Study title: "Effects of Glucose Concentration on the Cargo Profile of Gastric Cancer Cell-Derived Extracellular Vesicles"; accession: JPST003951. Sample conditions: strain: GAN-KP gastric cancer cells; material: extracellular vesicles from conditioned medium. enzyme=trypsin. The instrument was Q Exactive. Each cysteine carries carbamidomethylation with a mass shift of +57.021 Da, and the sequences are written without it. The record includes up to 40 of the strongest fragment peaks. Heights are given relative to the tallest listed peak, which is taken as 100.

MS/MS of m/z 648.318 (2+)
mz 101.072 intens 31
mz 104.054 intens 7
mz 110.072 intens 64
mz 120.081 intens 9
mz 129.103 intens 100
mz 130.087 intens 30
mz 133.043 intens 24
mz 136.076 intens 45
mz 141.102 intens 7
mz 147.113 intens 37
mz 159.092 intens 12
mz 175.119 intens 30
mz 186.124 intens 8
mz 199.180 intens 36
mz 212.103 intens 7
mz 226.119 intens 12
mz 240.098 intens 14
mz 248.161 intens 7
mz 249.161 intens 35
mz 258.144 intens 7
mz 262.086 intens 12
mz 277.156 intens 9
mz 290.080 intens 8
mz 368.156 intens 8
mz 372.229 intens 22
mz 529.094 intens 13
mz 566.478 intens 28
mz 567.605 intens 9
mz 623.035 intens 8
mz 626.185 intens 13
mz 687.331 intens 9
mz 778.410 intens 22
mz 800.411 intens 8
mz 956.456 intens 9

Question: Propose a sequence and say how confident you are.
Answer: [Gln->pyro-Glu]-QQQQLGEEPQK
P(correct): 0.99

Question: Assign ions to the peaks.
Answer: imm(Q) = 101.07, y_1-H2O = 129.10, y_1-NH3 = 130.09, y_1 = 147.11, a_2 = 212.10, b_2 = 240.10, y_2-NH3 = 258.14, b_3 = 368.16, y_6 = 687.33, y_7 = 800.41

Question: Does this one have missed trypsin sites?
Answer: No site was missed.

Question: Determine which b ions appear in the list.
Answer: b2 and b3.